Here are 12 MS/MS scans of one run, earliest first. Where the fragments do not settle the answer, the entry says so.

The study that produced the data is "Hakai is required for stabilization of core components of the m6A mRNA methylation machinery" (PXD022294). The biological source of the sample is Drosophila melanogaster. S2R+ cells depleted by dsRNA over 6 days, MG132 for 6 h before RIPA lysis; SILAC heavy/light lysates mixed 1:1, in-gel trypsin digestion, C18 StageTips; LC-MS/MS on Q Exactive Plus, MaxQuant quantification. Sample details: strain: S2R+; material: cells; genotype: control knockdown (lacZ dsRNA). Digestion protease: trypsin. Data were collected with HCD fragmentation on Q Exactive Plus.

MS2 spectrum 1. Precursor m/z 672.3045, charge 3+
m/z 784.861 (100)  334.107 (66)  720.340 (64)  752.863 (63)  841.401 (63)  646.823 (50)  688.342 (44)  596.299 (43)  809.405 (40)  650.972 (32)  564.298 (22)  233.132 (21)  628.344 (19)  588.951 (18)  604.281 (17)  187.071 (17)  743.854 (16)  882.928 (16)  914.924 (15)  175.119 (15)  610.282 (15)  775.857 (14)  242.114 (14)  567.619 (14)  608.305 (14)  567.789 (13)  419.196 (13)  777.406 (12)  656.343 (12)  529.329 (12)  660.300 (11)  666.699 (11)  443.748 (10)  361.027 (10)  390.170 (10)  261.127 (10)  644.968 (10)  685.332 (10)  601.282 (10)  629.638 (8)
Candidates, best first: {"GEM(+15.99)IEM(+31.99)TGTMSGGGSRPIR": "unlikely", "GEM(+15.99)IEMTGTM(+31.99)SGGGSRPIR": "unlikely"}
Marked peaks, taking the likeliest candidate:
m/z 784.861 (100)(y15²⁺)  334.107 (66)(b3)  720.340 (64)(y14²⁺)  752.863 (63)(n/a)  841.401 (63)(y16²⁺)  646.823 (50)(n/a)  688.342 (44)(n/a)  596.299 (43)(n/a)  809.405 (40)(n/a)  650.972 (32)(parent-CH4SO³⁺)  564.298 (22)(n/a)  233.132 (21)(n/a)  628.344 (19)(n/a)  588.951 (18)(n/a)  604.281 (17)(n/a)  187.071 (17)(b2)  743.854 (16)(n/a)  882.928 (16)(y17-CH4SO²⁺)  914.924 (15)(y17²⁺)  175.119 (15)(y1)  610.282 (15)(y17³⁺)  775.857 (14)(y15-H2O²⁺)  242.114 (14)(n/a)  567.619 (14)(n/a)  608.305 (14)(n/a)  567.789 (13)(n/a)  419.196 (13)(n/a)  777.406 (12)(n/a)  656.343 (12)(n/a)  529.329 (12)(n/a)  660.300 (11)(n/a)  666.699 (11)(n/a)  443.748 (10)(y9²⁺)  361.027 (10)(n/a)  390.170 (10)(int(EM(+15.99)I))  261.127 (10)(n/a)  644.968 (10)(n/a)  685.332 (10)(n/a)  601.282 (10)(n/a)  629.638 (8)(n/a)

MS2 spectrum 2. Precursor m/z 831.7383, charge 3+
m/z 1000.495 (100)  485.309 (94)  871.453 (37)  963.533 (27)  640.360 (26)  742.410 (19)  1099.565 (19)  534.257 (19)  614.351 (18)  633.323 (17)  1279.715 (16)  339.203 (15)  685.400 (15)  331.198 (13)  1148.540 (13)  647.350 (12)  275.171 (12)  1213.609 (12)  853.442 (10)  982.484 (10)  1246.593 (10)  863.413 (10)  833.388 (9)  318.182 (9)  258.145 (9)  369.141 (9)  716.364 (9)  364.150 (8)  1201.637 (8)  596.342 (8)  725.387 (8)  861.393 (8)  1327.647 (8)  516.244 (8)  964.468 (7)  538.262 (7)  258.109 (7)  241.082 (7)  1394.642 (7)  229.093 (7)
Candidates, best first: {"YKDFYIGLQSQGGGTESAAELEK at M+2": "possible"}
Marked peaks:
m/z 1000.495 (100)(b8)  485.309 (94)(n/a)  871.453 (37)(n/a)  963.533 (27)(n/a)  640.360 (26)(n/a)  742.410 (19)(n/a)  1099.565 (19)(n/a)  534.257 (19)(n/a)  614.351 (18)(n/a)  633.323 (17)(n/a)  1279.715 (16)(n/a)  339.203 (15)(n/a)  685.400 (15)(n/a)  331.198 (13)(n/a)  1148.540 (13)(y12)  647.350 (12)(n/a)  275.171 (12)(n/a)  1213.609 (12)(n/a)  853.442 (10)(n/a)  982.484 (10)(b8-H2O)  1246.593 (10)(n/a)  863.413 (10)(n/a)  833.388 (9)(n/a)  318.182 (9)(n/a)  258.145 (9)(y2-H2O)  369.141 (9)(n/a)  716.364 (9)(n/a)  364.150 (8)(n/a)  1201.637 (8)(n/a)  596.342 (8)(n/a)  725.387 (8)(n/a)  861.393 (8)(n/a)  1327.647 (8)(n/a)  516.244 (8)(n/a)  964.468 (7)(n/a)  538.262 (7)(n/a)  258.109 (7)(n/a)  241.082 (7)(n/a)  1394.642 (7)(n/a)  229.093 (7)(n/a)

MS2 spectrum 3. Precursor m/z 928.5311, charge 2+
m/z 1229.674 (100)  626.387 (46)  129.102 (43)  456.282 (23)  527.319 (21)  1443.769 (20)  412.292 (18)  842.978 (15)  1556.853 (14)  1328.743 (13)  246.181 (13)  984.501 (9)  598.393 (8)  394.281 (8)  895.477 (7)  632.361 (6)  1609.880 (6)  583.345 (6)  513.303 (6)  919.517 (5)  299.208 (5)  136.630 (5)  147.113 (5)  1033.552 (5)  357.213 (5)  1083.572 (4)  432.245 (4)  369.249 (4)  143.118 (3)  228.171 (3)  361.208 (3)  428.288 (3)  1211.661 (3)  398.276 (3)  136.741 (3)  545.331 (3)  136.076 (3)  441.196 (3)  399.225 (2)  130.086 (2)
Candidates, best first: {"AVKLDVPVNSSLSLADVK at M+1": "confident"}
Cleavages seen: 13 of 17
Marked peaks:
m/z 1229.674 (100)(y12)  626.387 (46)(b6)  129.102 (43)(y1-H2O)  456.282 (23)(int(VKLD))  527.319 (21)(b5)  1443.769 (20)(y14)  412.292 (18)(b4)  842.978 (15)(y16²⁺)  1556.853 (14)(y15)  1328.743 (13)(y13)  246.181 (13)(y2)  984.501 (9)(n/a)  598.393 (8)(a6)  394.281 (8)(b4-H2O)  895.477 (7)(n/a)  632.361 (6)(y6)  1609.880 (6)(b16)  583.345 (6)(n/a)  513.303 (6)(n/a)  919.517 (5)(y9)  299.208 (5)(b3)  136.630 (5)(n/a)  147.113 (5)(y1)  1033.552 (5)(y10)  357.213 (5)(int(KLD))  1083.572 (4)(n/a)  432.245 (4)(y4)  369.249 (4)(n/a)  143.118 (3)(a2)  228.171 (3)(y2-H2O)  361.208 (3)(y3)  428.288 (3)(n/a)  1211.661 (3)(y12-H2O)  398.276 (3)(n/a)  136.741 (3)(n/a)  545.331 (3)(y5)  136.076 (3)(n/a)  441.196 (3)(n/a)  399.225 (2)(int(LADV))  130.086 (2)(y1-NH3)

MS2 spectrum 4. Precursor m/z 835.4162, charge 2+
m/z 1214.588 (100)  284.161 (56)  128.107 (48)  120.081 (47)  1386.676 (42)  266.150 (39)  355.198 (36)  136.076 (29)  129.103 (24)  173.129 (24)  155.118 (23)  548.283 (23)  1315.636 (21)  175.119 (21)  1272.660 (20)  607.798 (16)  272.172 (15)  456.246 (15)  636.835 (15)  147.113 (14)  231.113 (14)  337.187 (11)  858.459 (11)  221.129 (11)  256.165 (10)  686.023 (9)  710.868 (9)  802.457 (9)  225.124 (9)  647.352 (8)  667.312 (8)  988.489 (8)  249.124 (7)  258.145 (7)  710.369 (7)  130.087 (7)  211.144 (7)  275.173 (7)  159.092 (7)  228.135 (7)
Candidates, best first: {"(+42.01)-LQATPEC(+125.05)LVSWQK": "probable"}
Cleavages seen: 8 of 12 | Taxon: Drosophila melanogaster
Marked peaks:
m/z 1214.588 (100)(y9)  284.161 (56)(b2)  128.107 (48)(a1)  120.081 (47)(n/a)  1386.676 (42)(y11)  266.150 (39)(b2-H2O)  355.198 (36)(b3)  136.076 (29)(n/a)  129.103 (24)(y1-H2O)  173.129 (24)(n/a)  155.118 (23)(n/a)  548.283 (23)(y4)  1315.636 (21)(y10)  175.119 (21)(n/a)  1272.660 (20)(n/a)  607.798 (16)(y9²⁺)  272.172 (15)(n/a)  456.246 (15)(b4)  636.835 (15)(n/a)  147.113 (14)(y1)  231.113 (14)(n/a)  337.187 (11)(b3-H2O)  858.459 (11)(n/a)  221.129 (11)(n/a)  256.165 (10)(a2)  686.023 (9)(n/a)  710.868 (9)(n/a)  802.457 (9)(n/a)  225.124 (9)(n/a)  647.352 (8)(y5)  667.312 (8)(int(PEC(+125.05)LV))  988.489 (8)(y7)  249.124 (7)(n/a)  258.145 (7)(y2-NH3)  710.369 (7)(n/a)  130.087 (7)(y1-NH3)  211.144 (7)(n/a)  275.173 (7)(y2)  159.092 (7)(Imm-W)  228.135 (7)(n/a)

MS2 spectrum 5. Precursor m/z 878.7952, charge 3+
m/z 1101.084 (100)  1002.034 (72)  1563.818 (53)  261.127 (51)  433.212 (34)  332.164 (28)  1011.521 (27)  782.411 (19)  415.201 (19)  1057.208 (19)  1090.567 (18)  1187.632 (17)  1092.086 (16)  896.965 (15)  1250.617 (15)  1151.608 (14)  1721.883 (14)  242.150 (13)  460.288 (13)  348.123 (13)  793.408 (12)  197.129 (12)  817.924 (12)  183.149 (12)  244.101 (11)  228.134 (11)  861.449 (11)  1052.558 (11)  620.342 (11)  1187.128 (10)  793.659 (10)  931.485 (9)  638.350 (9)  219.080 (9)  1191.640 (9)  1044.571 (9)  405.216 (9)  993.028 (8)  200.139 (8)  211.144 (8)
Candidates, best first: {"LM(+15.99)ATPTPIAGTPAGFFIQVEDKNAK at M+1": "confident"}
Cleavages seen: 12 of 24
Marked peaks:
m/z 1101.084 (100)(y21²⁺)  1002.034 (72)(y19²⁺)  1563.818 (53)(y14)  261.127 (51)(b2)  433.212 (34)(b4)  332.164 (28)(b3)  1011.521 (27)(n/a)  782.411 (19)(y14²⁺)  415.201 (19)(b4-H2O)  1057.208 (19)(n/a)  1090.567 (18)(n/a)  1187.632 (17)(y23²⁺+i)  1092.086 (16)(y21-H2O²⁺)  896.965 (15)(y17²⁺)  1250.617 (15)(n/a)  1151.608 (14)(n/a)  1721.883 (14)(y16)  242.150 (13)(int(IQ))  460.288 (13)(y4)  348.123 (13)(n/a)  793.408 (12)(n/a)  197.129 (12)(b2-CH4SO)  817.924 (12)(n/a)  183.149 (12)(int(PI-CO))  244.101 (11)(n/a)  228.134 (11)(int(QV))  861.449 (11)(y16²⁺)  1052.558 (11)(y20²⁺)  620.342 (11)(n/a)  1187.128 (10)(y23²⁺)  793.659 (10)(n/a)  931.485 (9)(y8)  638.350 (9)(n/a)  219.080 (9)(int(M(+15.99)A))  1191.640 (9)(y10)  1044.571 (9)(y9)  405.216 (9)(a4)  993.028 (8)(y19-H2O²⁺)  200.139 (8)(y2-H2O)  211.144 (8)(int(PI))

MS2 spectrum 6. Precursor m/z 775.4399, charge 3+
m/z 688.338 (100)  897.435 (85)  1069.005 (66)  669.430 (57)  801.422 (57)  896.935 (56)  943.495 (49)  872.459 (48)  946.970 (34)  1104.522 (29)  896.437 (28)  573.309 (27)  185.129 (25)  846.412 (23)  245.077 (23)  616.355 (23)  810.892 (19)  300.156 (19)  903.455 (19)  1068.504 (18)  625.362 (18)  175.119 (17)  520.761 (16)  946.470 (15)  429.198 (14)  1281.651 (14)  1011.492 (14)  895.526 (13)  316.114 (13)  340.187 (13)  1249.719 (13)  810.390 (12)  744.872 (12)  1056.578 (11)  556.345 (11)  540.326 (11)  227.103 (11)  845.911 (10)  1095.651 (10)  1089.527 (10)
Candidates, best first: {"KQSVLIPELATSLAALN(+0.98)GNVQR at M+1": "likely"}
Marked peaks:
m/z 688.338 (100)(y6)  897.435 (85)(n/a)  1069.005 (66)(n/a)  669.430 (57)(b6)  801.422 (57)(y7)  896.935 (56)(n/a)  943.495 (49)(y9)  872.459 (48)(y8)  946.970 (34)(n/a)  1104.522 (29)(n/a)  896.437 (28)(n/a)  573.309 (27)(y5)  185.129 (25)(int(LA))  846.412 (23)(n/a)  245.077 (23)(n/a)  616.355 (23)(n/a)  810.892 (19)(n/a)  300.156 (19)(int(ALN(+0.98)))  903.455 (19)(n/a)  1068.504 (18)(n/a)  625.362 (18)(b12-H2O²⁺)  175.119 (17)(y1)  520.761 (16)(n/a)  946.470 (15)(n/a)  429.198 (14)(n/a)  1281.651 (14)(n/a)  1011.492 (14)(n/a)  895.526 (13)(b8)  316.114 (13)(n/a)  340.187 (13)(int(IPE))  1249.719 (13)(b12-H2O)  810.390 (12)(n/a)  744.872 (12)(n/a)  1056.578 (11)(y10)  556.345 (11)(b5)  540.326 (11)(b10²⁺)  227.103 (11)(int(PE))  845.911 (10)(n/a)  1095.651 (10)(n/a)  1089.527 (10)(n/a)

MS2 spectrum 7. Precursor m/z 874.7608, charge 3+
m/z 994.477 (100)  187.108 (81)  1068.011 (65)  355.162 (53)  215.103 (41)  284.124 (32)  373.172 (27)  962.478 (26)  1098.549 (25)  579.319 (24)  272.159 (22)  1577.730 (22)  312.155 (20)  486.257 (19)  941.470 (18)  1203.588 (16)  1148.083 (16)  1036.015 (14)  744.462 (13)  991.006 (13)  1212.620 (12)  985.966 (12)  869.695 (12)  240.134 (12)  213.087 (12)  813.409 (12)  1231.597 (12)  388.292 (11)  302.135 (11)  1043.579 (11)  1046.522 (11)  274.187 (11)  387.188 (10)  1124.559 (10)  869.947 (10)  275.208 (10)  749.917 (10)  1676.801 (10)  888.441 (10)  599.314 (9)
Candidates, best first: {"DVSALFPDVVNC(+125.05)M(+15.99)QTDNLELKK at M+2": "confident"}
Cleavages seen: 11 of 21 | Taxon: Drosophila melanogaster
Marked peaks:
m/z 994.477 (100)(y16²⁺)  187.108 (81)(a2)  1068.011 (65)(y17²⁺)  355.162 (53)(b4-H2O)  215.103 (41)(b2)  284.124 (32)(b3-H2O)  373.172 (27)(b4)  962.478 (26)(y16-CH4SO²⁺)  1098.549 (25)(n/a)  579.319 (24)(n/a)  272.159 (22)(int(SAL))  1577.730 (22)(y12)  312.155 (20)(int(PDV))  486.257 (19)(b5)  941.470 (18)(n/a)  1203.588 (16)(y20²⁺)  1148.083 (16)(n/a)  1036.015 (14)(y17-CH4SO²⁺)  744.462 (13)(y6)  991.006 (13)(n/a)  1212.620 (12)(n/a)  985.966 (12)(y16-NH3²⁺)  869.695 (12)(n/a)  240.134 (12)(n/a)  213.087 (12)(int(PD))  813.409 (12)(n/a)  1231.597 (12)(n/a)  388.292 (11)(y3)  302.135 (11)(b3)  1043.579 (11)(n/a)  1046.522 (11)(n/a)  274.187 (11)(n/a)  387.188 (10)(n/a)  1124.559 (10)(y18²⁺)  869.947 (10)(n/a)  275.208 (10)(y2)  749.917 (10)(n/a)  1676.801 (10)(y13)  888.441 (10)(y14²⁺)  599.314 (9)(n/a)

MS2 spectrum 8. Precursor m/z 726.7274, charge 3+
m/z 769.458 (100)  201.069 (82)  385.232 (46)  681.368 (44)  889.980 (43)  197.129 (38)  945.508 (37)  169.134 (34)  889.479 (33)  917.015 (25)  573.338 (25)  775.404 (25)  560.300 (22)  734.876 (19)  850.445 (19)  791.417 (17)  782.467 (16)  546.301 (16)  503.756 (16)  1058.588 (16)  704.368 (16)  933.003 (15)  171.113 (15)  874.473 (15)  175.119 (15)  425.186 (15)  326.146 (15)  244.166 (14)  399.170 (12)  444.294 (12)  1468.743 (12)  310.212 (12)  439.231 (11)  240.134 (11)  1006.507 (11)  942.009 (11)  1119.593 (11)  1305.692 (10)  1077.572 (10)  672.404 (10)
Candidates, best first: {"VNRDPVPNNLLAVAEAIM(+15.99)PK at M+1": "probable"}
Cleavages seen: 8 of 19 | Taxon: Drosophila melanogaster
Marked peaks:
m/z 769.458 (100)(n/a)  201.069 (82)(n/a)  385.232 (46)(n/a)  681.368 (44)(b6)  889.980 (43)(n/a)  197.129 (38)(n/a)  945.508 (37)(y9)  169.134 (34)(n/a)  889.479 (33)(n/a)  917.015 (25)(n/a)  573.338 (25)(n/a)  775.404 (25)(y7)  560.300 (22)(b10²⁺)  734.876 (19)(n/a)  850.445 (19)(n/a)  791.417 (17)(n/a)  782.467 (16)(n/a)  546.301 (16)(n/a)  503.756 (16)(b9²⁺)  1058.588 (16)(y10)  704.368 (16)(y6)  933.003 (15)(n/a)  171.113 (15)(n/a)  874.473 (15)(y8)  175.119 (15)(n/a)  425.186 (15)(n/a)  326.146 (15)(int(PNN))  244.166 (14)(y2)  399.170 (12)(n/a)  444.294 (12)(n/a)  1468.743 (12)(n/a)  310.212 (12)(n/a)  439.231 (11)(int(PNNL))  240.134 (11)(n/a)  1006.507 (11)(b9)  942.009 (11)(n/a)  1119.593 (11)(b10)  1305.692 (10)(n/a)  1077.572 (10)(n/a)  672.404 (10)(n/a)

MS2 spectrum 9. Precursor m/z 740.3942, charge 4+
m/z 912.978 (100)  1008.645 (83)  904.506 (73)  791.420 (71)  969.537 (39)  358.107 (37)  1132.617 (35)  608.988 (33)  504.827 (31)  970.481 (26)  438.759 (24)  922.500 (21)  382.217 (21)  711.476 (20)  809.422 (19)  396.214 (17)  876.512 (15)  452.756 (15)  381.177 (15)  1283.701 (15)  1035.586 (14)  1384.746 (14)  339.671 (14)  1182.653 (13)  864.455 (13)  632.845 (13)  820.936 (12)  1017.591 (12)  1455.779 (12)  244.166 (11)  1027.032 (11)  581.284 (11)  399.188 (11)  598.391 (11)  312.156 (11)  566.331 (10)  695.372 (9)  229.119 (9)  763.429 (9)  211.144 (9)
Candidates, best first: {"FNRYPLIIDPSGQATTFLLNEYAGKK at M+2": "confident"}
Cleavages seen: 17 of 25 | Taxon: Drosophila melanogaster
Marked peaks:
m/z 912.978 (100)(y17²⁺)  1008.645 (83)(n/a)  904.506 (73)(b7)  791.420 (71)(b6)  969.537 (39)(n/a)  358.107 (37)(n/a)  1132.617 (35)(b9)  608.988 (33)(y17³⁺)  504.827 (31)(n/a)  970.481 (26)(n/a)  438.759 (24)(n/a)  922.500 (21)(y8)  382.217 (21)(n/a)  711.476 (20)(n/a)  809.422 (19)(y7)  396.214 (17)(b6²⁺)  876.512 (15)(a7)  452.756 (15)(b7²⁺)  381.177 (15)(n/a)  1283.701 (15)(y11)  1035.586 (14)(y9)  1384.746 (14)(y12)  339.671 (14)(b5²⁺)  1182.653 (13)(y10)  864.455 (13)(y16²⁺)  632.845 (13)(n/a)  820.936 (12)(y15²⁺)  1017.591 (12)(b8)  1455.779 (12)(y13)  244.166 (11)(n/a)  1027.032 (11)(y19²⁺)  581.284 (11)(b4)  399.188 (11)(n/a)  598.391 (11)(n/a)  312.156 (11)(n/a)  566.331 (10)(y5)  695.372 (9)(y6)  229.119 (9)(int(ID))  763.429 (9)(a6)  211.144 (9)(int(PL))

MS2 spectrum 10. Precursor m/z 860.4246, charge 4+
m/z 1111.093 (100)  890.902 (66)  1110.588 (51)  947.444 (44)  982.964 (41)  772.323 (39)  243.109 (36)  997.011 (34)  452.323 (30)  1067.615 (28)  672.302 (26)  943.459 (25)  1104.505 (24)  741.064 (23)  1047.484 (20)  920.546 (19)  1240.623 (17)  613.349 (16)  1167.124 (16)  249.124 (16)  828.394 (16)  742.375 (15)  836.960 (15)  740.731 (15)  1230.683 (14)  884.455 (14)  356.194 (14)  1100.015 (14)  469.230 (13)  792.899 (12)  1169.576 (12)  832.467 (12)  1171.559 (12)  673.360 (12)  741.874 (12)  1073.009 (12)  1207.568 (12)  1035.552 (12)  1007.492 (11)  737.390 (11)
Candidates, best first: {"KPLIPLEEFYNEALSENIQM(+15.99)HHDYLSYK at M+1": "probable"}
Cleavages seen: 9 of 27 | Taxon: Drosophila melanogaster
Marked peaks:
m/z 1111.093 (100)(n/a)  890.902 (66)(y14²⁺)  1110.588 (51)(n/a)  947.444 (44)(y15²⁺)  982.964 (41)(y16²⁺)  772.323 (39)(n/a)  243.109 (36)(n/a)  997.011 (34)(n/a)  452.323 (30)(b4)  1067.615 (28)(b9)  672.302 (26)(n/a)  943.459 (25)(n/a)  1104.505 (24)(y18²⁺)  741.064 (23)(n/a)  1047.484 (20)(y17²⁺)  920.546 (19)(b8)  1240.623 (17)(n/a)  613.349 (16)(n/a)  1167.124 (16)(n/a)  249.124 (16)(n/a)  828.394 (16)(n/a)  742.375 (15)(n/a)  836.960 (15)(n/a)  740.731 (15)(n/a)  1230.683 (14)(b10)  884.455 (14)(n/a)  356.194 (14)(int(NIQ))  1100.015 (14)(n/a)  469.230 (13)(int(PLEE))  792.899 (12)(n/a)  1169.576 (12)(n/a)  832.467 (12)(n/a)  1171.559 (12)(n/a)  673.360 (12)(y5)  741.874 (12)(n/a)  1073.009 (12)(n/a)  1207.568 (12)(n/a)  1035.552 (12)(n/a)  1007.492 (11)(n/a)  737.390 (11)(b12²⁺)

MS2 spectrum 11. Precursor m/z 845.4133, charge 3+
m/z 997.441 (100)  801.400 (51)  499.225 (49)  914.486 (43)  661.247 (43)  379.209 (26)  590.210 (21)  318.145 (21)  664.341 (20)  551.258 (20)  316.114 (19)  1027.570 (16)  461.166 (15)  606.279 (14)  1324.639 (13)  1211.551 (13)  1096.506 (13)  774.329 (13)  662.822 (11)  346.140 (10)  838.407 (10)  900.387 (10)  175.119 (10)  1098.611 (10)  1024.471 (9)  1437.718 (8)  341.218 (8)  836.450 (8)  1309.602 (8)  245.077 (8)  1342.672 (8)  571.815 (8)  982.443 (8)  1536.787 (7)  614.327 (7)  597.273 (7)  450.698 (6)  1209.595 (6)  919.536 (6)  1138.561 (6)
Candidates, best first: {"FC(+125.05)VHAGEITQLLVPPESC(+125.05)SPR at M+1": "probable"}
Cleavages seen: 7 of 20 | Taxon: Drosophila melanogaster
Marked peaks:
m/z 997.441 (100)(y8)  801.400 (51)(n/a)  499.225 (49)(y8²⁺)  914.486 (43)(n/a)  661.247 (43)(n/a)  379.209 (26)(n/a)  590.210 (21)(n/a)  318.145 (21)(n/a)  664.341 (20)(n/a)  551.258 (20)(n/a)  316.114 (19)(n/a)  1027.570 (16)(n/a)  461.166 (15)(n/a)  606.279 (14)(b10²⁺)  1324.639 (13)(b11)  1211.551 (13)(b10)  1096.506 (13)(y9)  774.329 (13)(n/a)  662.822 (11)(b11²⁺)  346.140 (10)(n/a)  838.407 (10)(n/a)  900.387 (10)(y7)  175.119 (10)(y1)  1098.611 (10)(n/a)  1024.471 (9)(n/a)  1437.718 (8)(b12)  341.218 (8)(n/a)  836.450 (8)(n/a)  1309.602 (8)(n/a)  245.077 (8)(n/a)  1342.672 (8)(n/a)  571.815 (8)(n/a)  982.443 (8)(b8)  1536.787 (7)(b13)  614.327 (7)(n/a)  597.273 (7)(b10-H2O²⁺)  450.698 (6)(y7²⁺)  1209.595 (6)(y10)  919.536 (6)(n/a)  1138.561 (6)(n/a)

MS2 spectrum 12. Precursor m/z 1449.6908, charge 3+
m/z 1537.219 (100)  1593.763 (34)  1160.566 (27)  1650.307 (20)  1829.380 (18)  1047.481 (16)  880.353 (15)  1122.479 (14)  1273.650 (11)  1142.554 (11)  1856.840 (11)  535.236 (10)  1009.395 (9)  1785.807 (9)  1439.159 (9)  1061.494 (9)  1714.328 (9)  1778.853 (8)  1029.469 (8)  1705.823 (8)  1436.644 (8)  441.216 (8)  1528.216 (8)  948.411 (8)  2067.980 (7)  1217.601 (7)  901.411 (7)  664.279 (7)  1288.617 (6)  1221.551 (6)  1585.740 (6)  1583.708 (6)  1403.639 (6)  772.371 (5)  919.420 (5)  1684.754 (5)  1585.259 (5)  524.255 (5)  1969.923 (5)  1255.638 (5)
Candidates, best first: {"IVC(+125.05)TFTEQLLPVATEIC(+125.05)QHLATTFSQVLESEEGSDEK at M+1": "confident"}
Cleavages seen: 21 of 36 | Taxon: Drosophila melanogaster
Marked peaks:
m/z 1537.219 (100)(y27²⁺)  1593.763 (34)(y28²⁺)  1160.566 (27)(b9)  1650.307 (20)(y29²⁺)  1829.380 (18)(y32²⁺)  1047.481 (16)(b8)  880.353 (15)(y8)  1122.479 (14)(y10)  1273.650 (11)(b10)  1142.554 (11)(b9-H2O)  1856.840 (11)(y17)  535.236 (10)(y5)  1009.395 (9)(y9)  1785.807 (9)(y16)  1439.159 (9)(y25²⁺)  1061.494 (9)(n/a)  1714.328 (9)(y30²⁺)  1778.853 (8)(y31²⁺)  1029.469 (8)(b8-H2O)  1705.823 (8)(y30-NH3²⁺)  1436.644 (8)(y13)  441.216 (8)(b3)  1528.216 (8)(y27-H2O²⁺)  948.411 (8)(n/a)  2067.980 (7)(n/a)  1217.601 (7)(n/a)  901.411 (7)(b7-H2O)  664.279 (7)(y6)  1288.617 (6)(n/a)  1221.551 (6)(y11)  1585.740 (6)(n/a)  1583.708 (6)(y14)  1403.639 (6)(y24²⁺)  772.371 (5)(b6-H2O)  919.420 (5)(b7)  1684.754 (5)(y15)  1585.259 (5)(y28-NH3²⁺)  524.255 (5)(b4-H2O)  1969.923 (5)(y18)  1255.638 (5)(b10-H2O)